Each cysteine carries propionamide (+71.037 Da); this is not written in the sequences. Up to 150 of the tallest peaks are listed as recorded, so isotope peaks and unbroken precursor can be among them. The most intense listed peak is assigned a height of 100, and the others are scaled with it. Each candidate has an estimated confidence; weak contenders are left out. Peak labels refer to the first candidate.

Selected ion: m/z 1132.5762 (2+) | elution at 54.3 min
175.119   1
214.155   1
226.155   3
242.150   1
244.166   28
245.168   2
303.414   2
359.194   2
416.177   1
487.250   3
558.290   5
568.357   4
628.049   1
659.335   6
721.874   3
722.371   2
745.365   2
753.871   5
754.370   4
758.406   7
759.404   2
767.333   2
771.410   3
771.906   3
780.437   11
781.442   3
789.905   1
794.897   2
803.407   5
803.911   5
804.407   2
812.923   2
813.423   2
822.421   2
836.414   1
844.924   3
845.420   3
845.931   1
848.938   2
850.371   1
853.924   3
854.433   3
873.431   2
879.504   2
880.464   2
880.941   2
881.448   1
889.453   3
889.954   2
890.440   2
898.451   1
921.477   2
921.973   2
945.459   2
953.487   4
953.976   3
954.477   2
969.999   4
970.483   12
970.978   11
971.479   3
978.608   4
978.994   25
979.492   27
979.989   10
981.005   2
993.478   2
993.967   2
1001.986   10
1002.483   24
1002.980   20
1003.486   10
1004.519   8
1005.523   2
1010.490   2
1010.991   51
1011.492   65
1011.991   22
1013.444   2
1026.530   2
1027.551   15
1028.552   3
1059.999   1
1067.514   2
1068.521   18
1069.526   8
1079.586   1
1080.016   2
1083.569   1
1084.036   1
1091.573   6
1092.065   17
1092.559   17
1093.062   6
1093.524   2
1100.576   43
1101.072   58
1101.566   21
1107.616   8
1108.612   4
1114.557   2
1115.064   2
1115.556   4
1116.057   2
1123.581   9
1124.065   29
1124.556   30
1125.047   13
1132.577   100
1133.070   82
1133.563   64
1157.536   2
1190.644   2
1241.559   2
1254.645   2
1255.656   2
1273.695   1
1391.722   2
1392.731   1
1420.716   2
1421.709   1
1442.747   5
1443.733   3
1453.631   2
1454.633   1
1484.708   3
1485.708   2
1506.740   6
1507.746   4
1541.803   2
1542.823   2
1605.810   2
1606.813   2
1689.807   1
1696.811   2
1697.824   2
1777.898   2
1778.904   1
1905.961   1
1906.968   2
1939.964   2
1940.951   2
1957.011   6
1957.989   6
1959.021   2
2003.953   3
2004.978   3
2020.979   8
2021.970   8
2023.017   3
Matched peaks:
244.166  y2
359.194  y3
487.250  y4
558.290  y5
659.335  y6
758.406  y7
873.431  y8
1010.490  y9
1157.536  y10
1484.708  y13
2023.017  y18
242.150  b2
568.357  b5
780.437  b7
879.504  b8
1107.616  b10
1254.645  b11
1391.722  b12
1506.740  b13
753.871  b13^2
1605.810  b14
803.407  b14^2
853.924  b15^2
1777.898  b16
889.453  b16^2
1905.961  b17
953.487  b17^2
2020.979  b18
1010.991  b18^2
226.155  y2-H2O
993.478  y9-NH3
1093.524  y10-CH4SO
1420.716  y13-CH4SO
1442.747  b13-CH4SO
745.365  b13-NH3^2
1541.803  b14-CH4SO
794.897  b14-NH3^2
1689.807  b15-NH3
844.924  b15-H2O^2
845.420  b15-NH3^2
880.941  b16-NH3^2
2003.953  b18-NH3
1001.986  b18-H2O^2
1002.483  b18-NH3^2
214.155  a2
1100.576  precursor-CH4SO^2
1123.581  precursor-H2O^2
1124.065  precursor-NH3^2
1132.577  precursor^2
416.177  internal-TAQD
245.168  y2 iso1
754.370  b13^2 iso1
759.404  y7 iso1
781.442  b7 iso1
803.911  b14^2 iso1
804.407  b14^2 iso2
854.433  b15^2 iso1
881.448  b16-NH3^2 iso1
889.954  b16^2 iso1
1002.980  b18-NH3^2 iso1
1003.486  b18-NH3^2 iso2
1011.492  b18^2 iso1
1011.991  b18^2 iso2
1101.072  precursor-CH4SO^2 iso1
1101.566  precursor-CH4SO^2 iso2
1108.612  b10 iso1
1133.070  precursor^2 iso1
1133.563  precursor^2 iso2
1255.656  b11 iso1
1392.731  b12 iso1
1421.709  y13-CH4SO iso1
1485.708  y13 iso1
1507.746  b13 iso1
1606.813  b14 iso1
1778.904  b16 iso1
1906.968  b17 iso1
2021.970  b18 iso1
Possible sequences: {"QLVARPDVVEM(+15.99)HDVTAQDPK": "99%"}
Mods: oxidation on M11
Molecular formula: C96H158N28O33S
Theoretical neutral mass: 2263.1267 Da
Error: +4.9 ppm
Share of listed intensity explained: 70%
Bond coverage: 13 of 19
Protein: Splicing factor 3B subunit 2 (SF3B2, Q13435)
Position in protein: 467-486

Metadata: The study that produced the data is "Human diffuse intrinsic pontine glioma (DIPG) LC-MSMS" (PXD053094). Biological source: Homo sapiens. Experimental condition: material: anti-Flag immunoprecipitate from whole-cell lysate; extract: Flag affinity pull-down, SDS-PAGE gel bands. Digest: trypsin. These are HCD spectra acquired on Q Exactive HF.